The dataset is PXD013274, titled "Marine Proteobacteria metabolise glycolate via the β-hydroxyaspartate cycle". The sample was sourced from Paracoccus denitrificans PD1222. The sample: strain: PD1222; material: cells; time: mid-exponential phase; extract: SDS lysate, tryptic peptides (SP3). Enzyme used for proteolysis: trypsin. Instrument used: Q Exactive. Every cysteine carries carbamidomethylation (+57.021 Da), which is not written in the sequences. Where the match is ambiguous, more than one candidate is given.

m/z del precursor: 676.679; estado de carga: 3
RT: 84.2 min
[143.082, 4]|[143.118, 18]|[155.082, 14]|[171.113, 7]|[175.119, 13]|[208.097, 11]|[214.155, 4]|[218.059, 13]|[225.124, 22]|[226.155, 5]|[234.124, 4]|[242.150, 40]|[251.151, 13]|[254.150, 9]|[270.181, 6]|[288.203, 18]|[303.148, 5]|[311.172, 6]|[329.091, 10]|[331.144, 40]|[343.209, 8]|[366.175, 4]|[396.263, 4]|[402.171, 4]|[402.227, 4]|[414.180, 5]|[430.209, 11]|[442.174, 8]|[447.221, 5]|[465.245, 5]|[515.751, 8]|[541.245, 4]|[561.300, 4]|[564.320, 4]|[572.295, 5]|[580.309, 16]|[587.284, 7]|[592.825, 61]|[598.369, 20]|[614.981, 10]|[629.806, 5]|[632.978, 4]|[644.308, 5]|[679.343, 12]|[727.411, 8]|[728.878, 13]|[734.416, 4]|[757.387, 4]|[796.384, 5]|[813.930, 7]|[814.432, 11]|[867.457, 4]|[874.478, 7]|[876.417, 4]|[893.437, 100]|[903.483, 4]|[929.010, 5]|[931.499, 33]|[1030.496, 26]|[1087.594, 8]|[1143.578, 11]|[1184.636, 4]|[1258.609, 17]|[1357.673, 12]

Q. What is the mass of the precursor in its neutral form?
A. Taking the proton mass 1.00728 off the m/z and then multiplying by 3 gives 2027.015 Da.

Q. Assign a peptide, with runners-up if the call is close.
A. LQCGLVVDLHPTDYELR
Confidence: firm, 99%

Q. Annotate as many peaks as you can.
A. int(GL-CO) (143.118) | int(GL) (171.113) | y(1) (175.119) | a(2) (214.155) | int(CG) (218.059) | b(2)-NH3 (225.124) | b(2) (242.150) | int(LH) (251.151) | int(GLV) (270.181) | y(2) (288.203) | int(CGL) (331.144) | int(DLH) (366.175) | int(CGLV) (430.209) | b(4)-NH3 (442.174) | y(7)²⁺ (447.221) | int(VDLH) (465.245) | y(8)²⁺ (515.751) | y(4) (580.309) | y(10)²⁺ (629.806) | y(11)²⁺ (679.343) | y(12)²⁺ (728.878) | y(6) (796.384) | y(14)²⁺ (813.930) | y(14)²⁺ M+1 (814.432) | y(7)-NH3 (876.417) | y(7) (893.437) | y(8) (1030.496) | y(9) (1143.578) | y(10) (1258.609) | y(11) (1357.673)

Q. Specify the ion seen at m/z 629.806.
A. m/z 629.806: y(10)²⁺, the last 10 residues (DLHPTDYELR), charge 2+.

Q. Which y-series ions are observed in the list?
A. y1, y2, y4, y6, y7, y8, y9, y10, y11, y12 and y14.